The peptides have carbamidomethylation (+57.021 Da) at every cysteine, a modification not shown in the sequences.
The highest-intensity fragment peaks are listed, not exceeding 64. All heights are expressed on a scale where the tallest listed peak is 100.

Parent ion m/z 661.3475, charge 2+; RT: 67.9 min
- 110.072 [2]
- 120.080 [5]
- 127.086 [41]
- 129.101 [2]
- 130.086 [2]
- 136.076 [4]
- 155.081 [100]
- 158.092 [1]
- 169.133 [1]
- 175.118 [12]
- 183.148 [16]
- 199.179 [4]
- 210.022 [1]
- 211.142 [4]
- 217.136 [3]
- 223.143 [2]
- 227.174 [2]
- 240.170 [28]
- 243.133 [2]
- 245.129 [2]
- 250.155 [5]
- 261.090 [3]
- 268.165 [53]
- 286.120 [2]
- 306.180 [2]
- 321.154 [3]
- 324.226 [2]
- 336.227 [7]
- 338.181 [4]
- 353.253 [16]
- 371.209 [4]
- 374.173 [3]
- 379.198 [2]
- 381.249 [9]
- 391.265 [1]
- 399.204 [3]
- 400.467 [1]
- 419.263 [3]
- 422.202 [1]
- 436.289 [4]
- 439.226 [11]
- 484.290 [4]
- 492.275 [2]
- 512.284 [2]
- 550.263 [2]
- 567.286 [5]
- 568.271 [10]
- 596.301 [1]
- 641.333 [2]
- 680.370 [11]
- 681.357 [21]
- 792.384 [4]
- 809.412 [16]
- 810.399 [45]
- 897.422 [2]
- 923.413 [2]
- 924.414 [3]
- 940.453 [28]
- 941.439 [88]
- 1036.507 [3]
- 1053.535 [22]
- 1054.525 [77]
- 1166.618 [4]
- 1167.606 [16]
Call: GPILMELQ(deam)TYR
Assignment confidence: probable, 95%
Molecular formula: C59H96N14O18S; Calculated mass: 1320.6748 Da; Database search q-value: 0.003; Order taken from the database: G1-P2
Matched peaks:
155.08,b2+
941.44,y7+
1054.53,y8+
268.17,b3+
810.40,y6+
127.09,a2+
240.17,a3+
681.36,y5+
183.15,internal PI-CO
353.25,a4+
1167.61,y9+
175.12,y1+
439.23,y3+
568.27,y4+
381.25,b4+
250.16,b3-H2O+
211.14,internal PI
338.18,y2+
136.08,imm(Y)
792.38,y6-H2O+
199.18,internal IL-CO
484.29,a5+
261.09,internal ME
217.14,internal LM-CO
374.17,internal LME
321.15,y2-NH3+
1036.51,y8-H2O+
924.41,y7-NH3+
512.28,b5+
324.23,internal PIL
227.17,internal IL
245.13,internal LM
550.26,y4-H2O+
641.33,b6+
243.13,internal EL
422.20,y3-NH3+
158.09,y1-NH3+

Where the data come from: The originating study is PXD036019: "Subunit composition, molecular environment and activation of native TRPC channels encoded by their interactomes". Species in the dataset: Mus musculus and Rattus norvegicus. Conditions of this sample: material: brain plasma membrane-enriched fraction; genotype: TRPC1 knockout; treatment: affinity purification with anti-TRPC1 antibodies (1A+1B); extract: solubilised in ComplexioLyte CL-91. For digestion, trypsin was used.